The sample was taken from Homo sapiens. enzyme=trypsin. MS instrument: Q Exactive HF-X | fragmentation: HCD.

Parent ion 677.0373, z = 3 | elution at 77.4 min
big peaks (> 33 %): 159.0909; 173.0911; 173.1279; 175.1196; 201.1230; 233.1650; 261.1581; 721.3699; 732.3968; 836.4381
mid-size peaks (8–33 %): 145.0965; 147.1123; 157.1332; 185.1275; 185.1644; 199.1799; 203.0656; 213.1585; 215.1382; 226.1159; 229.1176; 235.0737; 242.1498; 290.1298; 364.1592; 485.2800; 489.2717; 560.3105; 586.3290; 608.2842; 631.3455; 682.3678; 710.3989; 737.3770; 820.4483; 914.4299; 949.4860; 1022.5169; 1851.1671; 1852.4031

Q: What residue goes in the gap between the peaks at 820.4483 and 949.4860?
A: Gap: 129.0377 | Match: glutamate (E) | Residue mass: 129.0426

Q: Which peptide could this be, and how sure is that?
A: FLVHNVKELEVLLMCNK (99%)

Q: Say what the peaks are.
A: 147.11: y1; 364.16: y3; 608.28: y5; 721.37: y6; 820.45: y7; 949.49: y8; 261.16: b2; 710.40: b6; 233.17: a2

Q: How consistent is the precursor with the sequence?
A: Calculated m/z: 677.0373; error: 0.0 ppm.